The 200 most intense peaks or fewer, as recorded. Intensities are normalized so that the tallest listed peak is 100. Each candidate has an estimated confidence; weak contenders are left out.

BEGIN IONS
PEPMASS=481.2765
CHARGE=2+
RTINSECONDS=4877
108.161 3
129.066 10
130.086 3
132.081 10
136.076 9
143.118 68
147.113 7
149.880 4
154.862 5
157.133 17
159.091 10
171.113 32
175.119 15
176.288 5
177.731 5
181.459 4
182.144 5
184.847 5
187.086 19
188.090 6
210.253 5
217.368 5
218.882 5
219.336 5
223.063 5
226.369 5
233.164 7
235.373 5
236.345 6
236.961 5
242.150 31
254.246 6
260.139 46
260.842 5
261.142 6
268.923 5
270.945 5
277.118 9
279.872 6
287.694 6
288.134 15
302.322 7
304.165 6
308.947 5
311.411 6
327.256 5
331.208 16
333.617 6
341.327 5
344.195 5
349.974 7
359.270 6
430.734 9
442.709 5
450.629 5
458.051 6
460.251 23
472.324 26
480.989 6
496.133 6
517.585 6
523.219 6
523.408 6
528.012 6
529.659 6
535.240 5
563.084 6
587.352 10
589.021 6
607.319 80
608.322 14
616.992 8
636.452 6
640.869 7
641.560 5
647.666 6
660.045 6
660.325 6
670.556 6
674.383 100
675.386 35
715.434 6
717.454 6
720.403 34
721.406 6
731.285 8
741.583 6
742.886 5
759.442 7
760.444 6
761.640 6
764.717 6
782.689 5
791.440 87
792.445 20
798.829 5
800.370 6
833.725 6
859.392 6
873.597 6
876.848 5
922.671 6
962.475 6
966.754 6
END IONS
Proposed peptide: AVALFEVGR
Confidence: near certain
Theoretical neutral mass: 960.5393 Da | Error: -0.9 ppm | Matched intensity: 36% | Cleavages seen: 6 of 8 | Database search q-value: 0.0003 | Source protein: Uncharacterized protein (CHLRE_12g537550v5, A0A2K3D588) | Organism: Chlamydomonas reinhardtii | Precursor neutral mass: 960.538 Da
Ions assigned:
143.12 → a2+
171.11 → b2+
175.12 → y1+
242.15 → b3+
304.17 → y5++
331.21 → y3+
460.25 → y4+
607.32 → y5+
608.32 → y5+ M+1
720.40 → y6+
721.41 → y6+ M+1
791.44 → y7+
792.45 → y7+ M+1

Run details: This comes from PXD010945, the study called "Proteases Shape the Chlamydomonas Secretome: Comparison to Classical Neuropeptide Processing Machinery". Taxonomy: Chlamydomonas reinhardtii. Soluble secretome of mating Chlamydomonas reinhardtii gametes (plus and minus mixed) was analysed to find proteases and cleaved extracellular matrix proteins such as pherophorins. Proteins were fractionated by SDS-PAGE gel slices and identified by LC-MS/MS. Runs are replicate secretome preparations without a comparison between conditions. Sample conditions: material: soluble secretome of mating gametes; extract: SDS-PAGE gel slice, tryptic digest. Digestion enzyme: trypsin. The experiment used Orbitrap Fusion as its mass spectrometer.